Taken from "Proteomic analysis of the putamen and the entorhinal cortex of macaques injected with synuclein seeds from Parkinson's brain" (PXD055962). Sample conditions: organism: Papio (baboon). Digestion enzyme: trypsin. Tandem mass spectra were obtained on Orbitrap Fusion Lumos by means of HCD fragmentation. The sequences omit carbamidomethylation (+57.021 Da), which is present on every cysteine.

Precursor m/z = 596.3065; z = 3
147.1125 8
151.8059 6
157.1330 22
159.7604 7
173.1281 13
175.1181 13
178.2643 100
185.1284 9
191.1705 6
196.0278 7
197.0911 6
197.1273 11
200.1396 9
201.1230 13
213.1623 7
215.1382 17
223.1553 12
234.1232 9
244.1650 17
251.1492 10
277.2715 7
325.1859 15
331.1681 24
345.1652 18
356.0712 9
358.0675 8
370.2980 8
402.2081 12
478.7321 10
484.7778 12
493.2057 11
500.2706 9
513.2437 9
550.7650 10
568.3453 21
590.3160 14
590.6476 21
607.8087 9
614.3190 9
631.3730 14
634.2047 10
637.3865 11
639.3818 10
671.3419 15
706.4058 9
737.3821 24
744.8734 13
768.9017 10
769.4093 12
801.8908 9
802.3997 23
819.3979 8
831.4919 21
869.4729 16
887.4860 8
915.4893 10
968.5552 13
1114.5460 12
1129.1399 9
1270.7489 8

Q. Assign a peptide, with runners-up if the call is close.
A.
* ALNFNLDNSSSHLNLK, 99%

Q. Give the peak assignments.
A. {"147.1125": "y1", "157.1330": "a2", "185.1284": "b2", "244.1650": "y4 2+", "614.3190": "y11 2+", "671.3419": "y12 2+", "744.8734": "y13 2+", "801.8908": "y14 2+", "1114.5460": "y10"}
Likely co-fragmented peptide: HLEINPDHSIIETLR (3+), giving y1 175.1181, b2 251.1492, y5 631.3730, b7 819.3979, y7 831.4919, y8 968.5552